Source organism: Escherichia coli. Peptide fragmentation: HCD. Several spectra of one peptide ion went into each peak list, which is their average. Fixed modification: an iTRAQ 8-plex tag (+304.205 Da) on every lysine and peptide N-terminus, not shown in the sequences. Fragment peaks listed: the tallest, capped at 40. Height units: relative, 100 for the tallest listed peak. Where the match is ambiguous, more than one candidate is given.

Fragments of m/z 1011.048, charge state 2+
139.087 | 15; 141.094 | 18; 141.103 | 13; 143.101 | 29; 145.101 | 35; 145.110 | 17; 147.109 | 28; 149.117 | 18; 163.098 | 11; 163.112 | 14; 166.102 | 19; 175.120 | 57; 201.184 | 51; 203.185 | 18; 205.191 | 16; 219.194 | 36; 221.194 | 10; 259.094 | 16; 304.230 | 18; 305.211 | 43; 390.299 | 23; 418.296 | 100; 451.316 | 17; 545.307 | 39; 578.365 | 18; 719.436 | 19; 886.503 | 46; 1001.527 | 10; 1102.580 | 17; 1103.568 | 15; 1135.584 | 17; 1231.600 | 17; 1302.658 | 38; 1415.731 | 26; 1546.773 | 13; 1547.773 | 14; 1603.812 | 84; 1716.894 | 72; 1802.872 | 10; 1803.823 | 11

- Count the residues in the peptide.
  Its length is 16 residues.

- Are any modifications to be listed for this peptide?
  No.

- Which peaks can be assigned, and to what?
  - 175.120: y1
- 545.307: y5
- 886.503: y8
- 1001.527: y9
- 1102.580: y10
- 1231.600: y11
- 1302.658: y12
- 1415.731: y13
- 1546.773: y14
- 1603.812: y15
- 418.296: b1
- 719.436: b4
- 1135.584: b8
- 390.299: a1
- 578.365: a3
- 305.211: intact tag
- 1103.568: y10 isotope
- 1547.773: y14 isotope

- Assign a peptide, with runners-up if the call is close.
  IGMLAETDIVEAVAER (very high, 99%)

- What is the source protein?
  Hydroxymethylpyrimidine/phosphomethylpyrimidine kinase (thiD, P76422), residues 78 to 93.

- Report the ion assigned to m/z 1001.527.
  The ion at m/z 1001.527 is y9, corresponding to the last 9 residues (DIVEAVAER), charge 1+.